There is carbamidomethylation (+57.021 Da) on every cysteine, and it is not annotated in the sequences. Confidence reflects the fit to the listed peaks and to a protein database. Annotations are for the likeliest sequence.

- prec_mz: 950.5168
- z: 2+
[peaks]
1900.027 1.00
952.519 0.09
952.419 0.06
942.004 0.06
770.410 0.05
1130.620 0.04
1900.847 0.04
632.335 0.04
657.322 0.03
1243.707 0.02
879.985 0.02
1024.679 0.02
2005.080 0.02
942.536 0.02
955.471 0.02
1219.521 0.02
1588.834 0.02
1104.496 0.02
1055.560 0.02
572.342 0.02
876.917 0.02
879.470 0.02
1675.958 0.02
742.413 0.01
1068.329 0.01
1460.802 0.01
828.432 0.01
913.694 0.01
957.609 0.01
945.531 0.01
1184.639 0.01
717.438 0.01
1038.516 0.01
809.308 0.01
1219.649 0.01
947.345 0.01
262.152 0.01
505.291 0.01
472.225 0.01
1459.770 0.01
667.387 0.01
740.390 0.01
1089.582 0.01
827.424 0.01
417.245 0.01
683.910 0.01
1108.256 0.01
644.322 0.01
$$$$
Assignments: 942.004 parent-NH3(2+), 770.410 b8, 1130.620 y9, 632.335 y5, 657.322 b7, 1243.707 y10, 955.471 b10, 879.470 y15(2+), 742.413 a8, 945.531 y7, 262.152 y2, 1459.770 y12, 827.424 b9
First choice: AAGLQSEIGQVK[hydroxyisobutyryl]QELSR (prob. 0.80)

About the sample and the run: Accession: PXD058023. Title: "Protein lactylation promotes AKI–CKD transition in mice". The biological source of the sample is Mus musculus. Sample details: material: kidney. Digestion was done with trypsin. Mass spectrometer used: timsTOF Pro. Note that fragments of known charge are reported as if singly charged.